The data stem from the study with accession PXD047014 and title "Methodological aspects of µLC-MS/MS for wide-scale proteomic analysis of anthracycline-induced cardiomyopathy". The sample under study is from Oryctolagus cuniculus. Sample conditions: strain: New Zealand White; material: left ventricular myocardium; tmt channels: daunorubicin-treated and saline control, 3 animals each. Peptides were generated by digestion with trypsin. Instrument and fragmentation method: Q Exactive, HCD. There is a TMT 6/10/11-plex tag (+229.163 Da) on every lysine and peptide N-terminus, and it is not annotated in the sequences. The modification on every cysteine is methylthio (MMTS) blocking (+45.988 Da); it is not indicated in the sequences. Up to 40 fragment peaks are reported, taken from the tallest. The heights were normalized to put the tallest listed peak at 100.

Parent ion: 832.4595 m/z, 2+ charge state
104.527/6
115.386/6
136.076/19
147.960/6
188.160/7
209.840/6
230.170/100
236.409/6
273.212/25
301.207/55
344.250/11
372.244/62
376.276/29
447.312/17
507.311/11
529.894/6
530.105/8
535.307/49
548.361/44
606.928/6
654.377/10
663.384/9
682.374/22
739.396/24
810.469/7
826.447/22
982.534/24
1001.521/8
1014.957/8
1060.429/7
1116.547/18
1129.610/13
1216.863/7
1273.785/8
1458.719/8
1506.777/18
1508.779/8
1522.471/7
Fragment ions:
m/z 376.276: y(1) +K
m/z 447.312: y(2) +A
m/z 548.361: y(3) +T
m/z 663.384: y(4) +D
m/z 826.447: y(5) +Y
m/z 982.534: y(7) +GV
m/z 1129.610: y(8) +F
m/z 301.207: b(1) +A
m/z 372.244: b(2) +A
m/z 535.307: b(3) +Y
m/z 682.374: b(4) +F
m/z 739.396: b(5) +G
m/z 1001.521: b(7) +VY
m/z 1116.547: b(8) +D
m/z 273.212: a(1)
m/z 344.250: a(2)
m/z 507.311: a(3)
m/z 654.377: a(4)
m/z 136.076: immonium Y
m/z 230.170: whole tag
First choice: AAYFGVYDTAK (99%)
PTMs: only the fixed ones
Elemental formula: C73[13C]8H120N14[15N]2O21
Error: +1.3 ppm
Cleavages seen: 10 of 10
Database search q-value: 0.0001
Residues whose order the peaks leave open: none